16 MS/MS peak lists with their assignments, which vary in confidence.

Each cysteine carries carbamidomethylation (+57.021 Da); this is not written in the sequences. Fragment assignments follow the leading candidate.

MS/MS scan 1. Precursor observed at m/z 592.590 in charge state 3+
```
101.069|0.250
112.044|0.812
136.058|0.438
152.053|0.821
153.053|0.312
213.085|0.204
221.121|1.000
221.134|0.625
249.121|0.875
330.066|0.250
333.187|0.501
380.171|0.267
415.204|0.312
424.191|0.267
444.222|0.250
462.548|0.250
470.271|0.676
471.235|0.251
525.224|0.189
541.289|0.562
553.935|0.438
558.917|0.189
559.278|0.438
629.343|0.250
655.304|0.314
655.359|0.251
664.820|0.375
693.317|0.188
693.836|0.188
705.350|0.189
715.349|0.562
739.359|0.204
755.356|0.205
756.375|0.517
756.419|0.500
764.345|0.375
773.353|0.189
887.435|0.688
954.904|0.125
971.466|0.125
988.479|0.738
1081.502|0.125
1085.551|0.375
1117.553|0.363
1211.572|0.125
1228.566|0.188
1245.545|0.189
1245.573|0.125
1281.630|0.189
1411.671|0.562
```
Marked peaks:
y(3) +SAR	333.19
y(5) +AH	541.29
y(7) +TN	756.38
y(9) +TM	988.48
y(11) +QE	1245.57
b(2) +TF	249.12
y(7)-NH3	739.36
Rank 1: TFTT[Phospho]QETMTNAHSAR (toss-up); alternatively TFT[Phospho]TQETMTNAHSAR (long shot); alternatively T[Phospho]FTTQETMTNAHSAR (long shot)
From protein: Glucose-6-phosphate isomerase (pgi, P0A6T2); Location: 209-223

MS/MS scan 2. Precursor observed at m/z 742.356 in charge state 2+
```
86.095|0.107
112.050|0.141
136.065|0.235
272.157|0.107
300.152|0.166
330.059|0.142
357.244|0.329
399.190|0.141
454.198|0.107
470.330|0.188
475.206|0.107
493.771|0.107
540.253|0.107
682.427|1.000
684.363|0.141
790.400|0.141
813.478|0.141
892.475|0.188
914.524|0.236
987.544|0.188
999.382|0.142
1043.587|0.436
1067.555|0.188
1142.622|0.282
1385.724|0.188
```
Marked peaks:
y(3) +PLK	357.24
y(4) +L	470.33
y(6) +PD	682.43
y(10)	1142.62
Imm-L/I	86.10
Rank 1: S[Phospho]SSVETMPDLPLK (toss-up); alternatively SSSVET[Phospho]MPDLPLK (long shot); alternatively SSS[Phospho]VETMPDLPLK (long shot); alternatively SS[Phospho]SVETMPDLPLK (long shot)
From protein: Phosphoenolpyruvate synthase (ppsA, P23538); Location: 473-485

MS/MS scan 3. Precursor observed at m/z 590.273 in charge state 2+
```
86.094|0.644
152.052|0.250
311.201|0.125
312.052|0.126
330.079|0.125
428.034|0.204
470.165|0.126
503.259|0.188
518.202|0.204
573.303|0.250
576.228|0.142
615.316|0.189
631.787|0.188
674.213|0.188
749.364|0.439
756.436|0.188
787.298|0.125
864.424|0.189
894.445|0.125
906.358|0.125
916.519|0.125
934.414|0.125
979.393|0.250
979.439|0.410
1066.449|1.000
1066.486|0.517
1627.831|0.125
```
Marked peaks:
y(5)	749.36
y(8) +SDD	1066.45
b(6)	787.30
Imm-L/I	86.09
Rank 1: ISDDLY[Phospho]VFK (very likely)
Molecular formula: C52H79N10O19P; From protein: Protein YgiW (ygiW, P0ADU6); Location: 71-79

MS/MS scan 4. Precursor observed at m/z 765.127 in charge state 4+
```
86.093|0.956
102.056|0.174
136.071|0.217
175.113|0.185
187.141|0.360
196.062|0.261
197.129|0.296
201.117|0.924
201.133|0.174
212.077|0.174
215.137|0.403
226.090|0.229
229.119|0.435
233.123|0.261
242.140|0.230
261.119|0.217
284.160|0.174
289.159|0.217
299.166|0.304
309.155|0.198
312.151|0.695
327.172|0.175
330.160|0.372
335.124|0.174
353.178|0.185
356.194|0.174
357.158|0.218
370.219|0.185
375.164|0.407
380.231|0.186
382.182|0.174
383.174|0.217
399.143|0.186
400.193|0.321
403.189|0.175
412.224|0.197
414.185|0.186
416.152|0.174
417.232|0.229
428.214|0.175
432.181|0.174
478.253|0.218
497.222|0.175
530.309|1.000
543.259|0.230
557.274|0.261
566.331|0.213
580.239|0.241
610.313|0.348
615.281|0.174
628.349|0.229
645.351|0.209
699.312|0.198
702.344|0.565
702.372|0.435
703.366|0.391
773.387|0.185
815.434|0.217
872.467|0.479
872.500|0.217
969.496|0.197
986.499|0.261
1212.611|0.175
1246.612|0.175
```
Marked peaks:
y(2) +NR	289.16
y(4) +LQ	530.31
y(6) +GD	702.34
y(7) +L	815.43
y(8) +G	872.47
y(9) +N	986.50
y(11) +PY	1246.61
b(2) +DL	229.12
b(3) +T	330.16
y(3)-NH3	400.19
y(8)-NH3++	428.21
b(3)-H2O	312.15
b(6)-H2O	610.31
LQN internal	356.19
PYN internal	375.16
Rank 1: DLTINALAQDDNGEIIDPYNGLGDLQNR (very likely)
Molecular formula: C129H205N37O49; From protein: Multifunctional CCA protein (cca, Q8XBL4); Location: 92-119

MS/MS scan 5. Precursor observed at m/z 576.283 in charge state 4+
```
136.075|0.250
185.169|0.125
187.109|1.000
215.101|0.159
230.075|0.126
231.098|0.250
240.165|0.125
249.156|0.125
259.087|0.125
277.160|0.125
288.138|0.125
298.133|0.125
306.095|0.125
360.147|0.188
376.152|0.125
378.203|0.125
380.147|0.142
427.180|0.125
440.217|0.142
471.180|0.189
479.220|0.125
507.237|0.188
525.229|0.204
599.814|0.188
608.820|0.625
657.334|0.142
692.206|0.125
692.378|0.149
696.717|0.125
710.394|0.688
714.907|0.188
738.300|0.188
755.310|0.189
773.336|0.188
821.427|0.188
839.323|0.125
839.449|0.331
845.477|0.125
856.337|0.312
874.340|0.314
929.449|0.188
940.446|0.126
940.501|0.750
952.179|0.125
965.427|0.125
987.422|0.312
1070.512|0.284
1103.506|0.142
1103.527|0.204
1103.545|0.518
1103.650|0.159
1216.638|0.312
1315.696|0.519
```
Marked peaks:
y(6)	710.39
y(9) +YTE	1103.55
y(10) +I	1216.64
y(10)++	608.82
y(11) +V	1315.70
y(12)++ +I	714.91
y(16)++	929.45
b(2) +DV	215.10
b(8)	874.34
b(9) +I	987.42
y(6)-H2O	692.38
y(7)-H2O	821.43
y(10)-H2O++	599.81
b(4)-H2O	427.18
b(8)-H2O	856.34
a(2)	187.11
TE internal	231.10
IYT internal	378.20
Imm-Y	136.08
Rank 1: DVTEEEGNIVIYTEPTDLHK (very likely)
Molecular formula: C100H156N24O38; From protein: Probable transcriptional regulatory protein YeeN (yeeN, Q8X8V5); Location: 160-179

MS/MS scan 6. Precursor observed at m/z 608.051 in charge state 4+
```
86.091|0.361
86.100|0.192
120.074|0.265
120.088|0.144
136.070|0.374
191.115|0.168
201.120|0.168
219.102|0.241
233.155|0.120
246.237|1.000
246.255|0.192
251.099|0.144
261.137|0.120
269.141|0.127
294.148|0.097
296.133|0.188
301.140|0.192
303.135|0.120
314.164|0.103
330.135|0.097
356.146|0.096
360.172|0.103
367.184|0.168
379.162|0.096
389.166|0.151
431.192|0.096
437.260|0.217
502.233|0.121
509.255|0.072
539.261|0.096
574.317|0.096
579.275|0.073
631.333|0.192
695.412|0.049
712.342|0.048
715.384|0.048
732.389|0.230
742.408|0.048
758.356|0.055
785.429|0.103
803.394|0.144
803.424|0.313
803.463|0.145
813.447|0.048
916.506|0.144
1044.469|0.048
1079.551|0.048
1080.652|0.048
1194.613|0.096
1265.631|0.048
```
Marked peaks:
y(3) +YVR	437.26
y(4) +H	574.32
y(5) +G	631.33
y(6) +T	732.39
y(7) +A	803.42
y(8) +I	916.51
y(9) +Y	1079.55
y(10) +D	1194.61
y(11) +A	1265.63
a(2)	191.12
Imm-L/I	86.10
Rank 1: AFLEFAAEDLGADYIATGHYVR (very likely)
Molecular formula: C112H161N27O34; From protein: tRNA-specific 2-thiouridylase MnmA (mnmA, Q8X735); Location: 110-131

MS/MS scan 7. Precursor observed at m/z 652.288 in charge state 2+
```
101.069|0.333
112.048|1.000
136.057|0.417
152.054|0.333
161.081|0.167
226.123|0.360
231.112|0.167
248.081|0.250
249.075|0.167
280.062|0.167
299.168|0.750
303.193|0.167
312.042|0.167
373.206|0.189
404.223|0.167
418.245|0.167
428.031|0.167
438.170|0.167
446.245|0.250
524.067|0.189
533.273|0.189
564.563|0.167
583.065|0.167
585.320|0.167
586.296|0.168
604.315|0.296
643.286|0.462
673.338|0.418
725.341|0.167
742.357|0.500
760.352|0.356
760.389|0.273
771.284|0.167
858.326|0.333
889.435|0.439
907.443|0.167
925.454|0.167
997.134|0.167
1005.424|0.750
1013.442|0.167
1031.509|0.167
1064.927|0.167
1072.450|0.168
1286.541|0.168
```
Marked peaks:
y(3) +TQR	404.22
y(5) +AE	604.32
y(7) +SS[Phospho]	858.33
b(3) +LGQ	299.17
b(4) +F	446.25
b(5) +S	533.27
y(5)-H2O	586.30
y(7)-H3PO4	760.35
y(8)-H3PO4	907.44
b(7)-H3PO4	673.34
a(4)	418.25
precursor-H2O++	643.29
Imm-Q	101.07
Rank 1: LGQFSS[Phospho]AETQR (likely); alternatively LGQFS[Phospho]SAETQR (long shot)
From protein: 3-dehydroquinate synthase (aroB, Q8X824); Location: 282-292

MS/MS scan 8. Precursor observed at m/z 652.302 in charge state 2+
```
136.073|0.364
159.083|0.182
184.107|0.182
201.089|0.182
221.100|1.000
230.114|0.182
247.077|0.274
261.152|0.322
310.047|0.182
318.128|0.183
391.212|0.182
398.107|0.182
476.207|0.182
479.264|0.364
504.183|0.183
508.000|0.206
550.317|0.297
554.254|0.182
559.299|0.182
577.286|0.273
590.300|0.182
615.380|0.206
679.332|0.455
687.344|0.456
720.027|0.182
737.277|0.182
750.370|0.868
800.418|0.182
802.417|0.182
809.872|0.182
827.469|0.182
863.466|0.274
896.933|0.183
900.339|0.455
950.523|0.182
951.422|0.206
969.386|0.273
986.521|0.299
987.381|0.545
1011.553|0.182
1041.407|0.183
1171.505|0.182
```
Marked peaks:
y(2) +NK	261.15
y(7)	687.34
y(8) +L	800.42
y(9) +W	986.52
b(2) +MD	247.08
b(4) +AW	504.18
Rank 1: MDAWLSGPNANK (very likely)
Molecular formula: C56H86N16O18S; From protein: D-galactose/methyl-galactoside binding periplasmic protein MglB (mglB, P0AEE5); Location: 215-226

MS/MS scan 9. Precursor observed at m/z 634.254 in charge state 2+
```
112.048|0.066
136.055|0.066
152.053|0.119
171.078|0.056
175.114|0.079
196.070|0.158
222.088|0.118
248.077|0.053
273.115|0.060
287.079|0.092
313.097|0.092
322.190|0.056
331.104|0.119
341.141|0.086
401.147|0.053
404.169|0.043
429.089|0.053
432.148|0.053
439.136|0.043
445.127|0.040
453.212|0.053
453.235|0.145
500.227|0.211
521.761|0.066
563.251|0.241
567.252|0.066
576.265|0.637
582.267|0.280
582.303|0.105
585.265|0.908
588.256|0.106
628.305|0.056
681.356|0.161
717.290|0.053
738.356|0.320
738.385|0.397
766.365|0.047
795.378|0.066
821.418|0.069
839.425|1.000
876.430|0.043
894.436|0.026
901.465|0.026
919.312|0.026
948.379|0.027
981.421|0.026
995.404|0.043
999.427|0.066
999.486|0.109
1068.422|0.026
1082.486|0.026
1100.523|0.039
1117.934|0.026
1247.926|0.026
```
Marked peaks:
y(2) +FR	322.19
y(3) +M	453.24
y(4) +E	582.27
y(5) +V	681.36
y(6) +G	738.36
y(7) +T	839.43
y(8) +C	999.43
y(8)++	500.23
b(3) +S[Phospho]TC	429.09
y(7)-H2O	821.42
y(8)-H2O	981.42
y(9)-H2O	1082.49
b(2)-H3PO4	171.08
b(3)-H3PO4	331.10
b(4)-H3PO4	432.15
b(6)-H3PO4	588.26
b(7)-H3PO4	717.29
b(9)-H3PO4	995.40
precursor-H3PO4++	585.27
Rank 1: S[Phospho]TCTGVEMFR (likely); alternatively ST[Phospho]CTGVEMFR (long shot)
From protein: Elongation factor Tu (tufA, P0A6N3); Location: 254-263

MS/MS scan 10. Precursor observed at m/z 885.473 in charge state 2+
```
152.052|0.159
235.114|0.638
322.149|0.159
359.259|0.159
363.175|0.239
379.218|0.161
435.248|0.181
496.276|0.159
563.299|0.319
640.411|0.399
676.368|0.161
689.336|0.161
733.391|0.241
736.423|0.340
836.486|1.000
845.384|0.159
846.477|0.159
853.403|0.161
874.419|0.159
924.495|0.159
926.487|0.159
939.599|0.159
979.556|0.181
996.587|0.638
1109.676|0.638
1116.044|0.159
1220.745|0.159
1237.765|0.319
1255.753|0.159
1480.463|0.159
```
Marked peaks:
y(7)	853.40
b(5)	563.30
b(6) +L	676.37
b(7) +G	733.39
b(8) +L	846.48
y(6)-H3PO4	640.41
y(10)-H3PO4	996.59
y(11)-H3PO4	1109.68
y(14)-H3PO4++	736.42
precursor-H3PO4++	836.49
PH internal	235.11
SPH internal	322.15
PHQ internal	363.18
Rank 1: ISPHQLGLADVLS[Phospho]ALR (very likely)
Molecular formula: C75H129N22O25P; From protein: Hydrogenase 2 maturation protease (hybD, P37182); Location: 90-105

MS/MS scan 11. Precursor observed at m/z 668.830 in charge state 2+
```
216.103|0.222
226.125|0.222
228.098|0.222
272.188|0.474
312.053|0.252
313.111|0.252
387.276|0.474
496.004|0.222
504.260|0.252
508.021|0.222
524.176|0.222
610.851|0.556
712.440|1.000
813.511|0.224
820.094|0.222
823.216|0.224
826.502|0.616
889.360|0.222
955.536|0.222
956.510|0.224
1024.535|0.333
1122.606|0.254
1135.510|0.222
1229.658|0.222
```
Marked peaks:
y(3) +LVR	387.28
y(6) +PID	712.44
y(8) +EN	955.54
y(9)-H3PO4	1024.54
Rank 1: LTS[Phospho]ENPIDLVR (very likely); alternatively LT[Phospho]SENPIDLVR (long shot)
Molecular formula: C54H94N15O22P; From protein: Fructose-bisphosphate aldolase class 1 (fbaB, P0A991); Location: 263-273

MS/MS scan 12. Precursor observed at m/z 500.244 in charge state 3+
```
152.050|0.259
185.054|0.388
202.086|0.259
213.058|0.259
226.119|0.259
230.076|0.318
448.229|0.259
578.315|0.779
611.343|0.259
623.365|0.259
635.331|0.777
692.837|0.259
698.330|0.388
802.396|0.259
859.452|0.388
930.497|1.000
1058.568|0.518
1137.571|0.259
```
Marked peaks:
y(3) +WDK	448.23
y(7)	859.45
y(8) +A	930.50
y(9) +Q	1058.57
y(10)++ +P	578.32
y(11)++ +N	635.33
y(12)++ +D	692.84
b(2) +ND	230.08
y(10)-H2O	1137.57
a(2)	202.09
PQ internal	226.12
Rank 1: NDNPQAASRPWDK (very likely)
Molecular formula: C63H95N21O22; From protein: 3-oxoacyl-[acyl-carrier-protein] synthase 2 (fabF, P0AAI7); Location: 213-225

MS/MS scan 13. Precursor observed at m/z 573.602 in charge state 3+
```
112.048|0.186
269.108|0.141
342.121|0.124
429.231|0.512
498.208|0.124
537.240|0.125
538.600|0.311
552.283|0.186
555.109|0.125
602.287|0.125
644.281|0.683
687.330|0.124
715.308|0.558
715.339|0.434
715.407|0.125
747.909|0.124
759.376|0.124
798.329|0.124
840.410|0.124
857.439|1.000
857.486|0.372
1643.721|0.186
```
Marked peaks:
y(7)	857.44
y(11)++	602.29
b(6)	644.28
b(7) +A	715.31
y(7)-NH3	840.41
b(4)-H2O	498.21
Rank 1: HYQSGAAM[Oxidation]PDELQQK (very likely)
Molecular formula: C72H111N21O26S; From protein: Dipeptidyl carboxypeptidase (dcp, P24171); Location: 521-535

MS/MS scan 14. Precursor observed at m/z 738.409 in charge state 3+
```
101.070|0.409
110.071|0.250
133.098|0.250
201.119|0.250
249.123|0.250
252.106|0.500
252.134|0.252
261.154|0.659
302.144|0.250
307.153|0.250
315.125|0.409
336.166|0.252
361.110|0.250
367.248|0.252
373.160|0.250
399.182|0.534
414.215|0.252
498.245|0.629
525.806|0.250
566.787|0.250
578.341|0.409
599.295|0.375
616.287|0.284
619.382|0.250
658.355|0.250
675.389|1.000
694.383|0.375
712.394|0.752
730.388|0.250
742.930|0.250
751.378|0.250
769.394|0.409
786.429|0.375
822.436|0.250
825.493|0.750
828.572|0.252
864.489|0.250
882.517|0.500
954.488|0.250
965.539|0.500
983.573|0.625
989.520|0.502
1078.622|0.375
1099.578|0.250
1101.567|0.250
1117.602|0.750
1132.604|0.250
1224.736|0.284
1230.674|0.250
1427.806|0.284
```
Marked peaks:
y(2) +NK	261.15
y(5) +GFI	578.34
y(6) +P	675.39
y(9) +GEQ	989.52
y(11) +IQ	1230.67
b(2) +NH	252.11
b(3) +F	399.18
b(4) +V	498.25
b(5) +T	599.30
b(6) +I	712.39
y(6)-NH3	658.36
y(7)-NH3	786.43
y(10)-H2O	1099.58
b(6)-H2O	694.38
b(8)-H2O	864.49
b(9)-H2O	965.54
b(10)-H2O	1078.62
Imm-H	110.07
Rank 1: NHFVTILGTIQGEQPGFINK (very likely)
Molecular formula: C101H157N27O29; From protein: Outer membrane protein Slp (slp, P37194); Location: 109-128

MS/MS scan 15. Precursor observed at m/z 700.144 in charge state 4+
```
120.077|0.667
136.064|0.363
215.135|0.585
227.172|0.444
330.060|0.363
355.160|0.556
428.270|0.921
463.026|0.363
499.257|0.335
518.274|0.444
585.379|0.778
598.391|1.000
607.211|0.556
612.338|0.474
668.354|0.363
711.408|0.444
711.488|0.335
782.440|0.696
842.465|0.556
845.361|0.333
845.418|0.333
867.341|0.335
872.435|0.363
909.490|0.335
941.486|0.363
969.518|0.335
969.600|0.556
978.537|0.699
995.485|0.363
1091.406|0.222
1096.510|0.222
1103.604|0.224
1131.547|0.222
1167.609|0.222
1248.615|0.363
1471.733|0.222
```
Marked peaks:
y(6)	598.39
y(7) +I	711.49
b(5)	499.26
b(6) +I	612.34
b(7) +V	711.41
b(8) +A	782.44
y(17)-H2O++	842.47
Rank 1: ALQADIVAVQSQVVYGSVGNSIAVPAIK (toss-up)

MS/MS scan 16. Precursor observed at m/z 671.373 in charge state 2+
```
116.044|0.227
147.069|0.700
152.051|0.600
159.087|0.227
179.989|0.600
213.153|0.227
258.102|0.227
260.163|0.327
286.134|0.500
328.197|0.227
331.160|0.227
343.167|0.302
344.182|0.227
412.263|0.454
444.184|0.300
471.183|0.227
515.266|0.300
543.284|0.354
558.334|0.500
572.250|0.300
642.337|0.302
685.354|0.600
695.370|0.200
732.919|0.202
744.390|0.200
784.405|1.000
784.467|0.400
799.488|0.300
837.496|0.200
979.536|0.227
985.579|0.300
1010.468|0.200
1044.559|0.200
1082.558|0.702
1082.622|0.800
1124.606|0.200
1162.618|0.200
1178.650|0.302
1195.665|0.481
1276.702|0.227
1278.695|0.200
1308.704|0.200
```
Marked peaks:
y(2) +LQ	260.16
y(5) +LNA	558.33
y(7) +QI	799.49
b(3) +VDA	286.13
b(7)	784.41
b(10) +LNA	1082.56
b(11) +L	1195.67
b(11)-NH3	1178.65
Rank 1: VDAAWQILNALQ (very likely)
Molecular formula: C61H96N16O18; From protein: Beta-lactamase (ampC, P00811); Location: 366-377

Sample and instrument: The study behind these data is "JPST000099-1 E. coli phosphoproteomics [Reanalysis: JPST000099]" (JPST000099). Sample organism: Escherichia coli. Digested with trypsin. The spectra were recorded on TripleTOF 5600.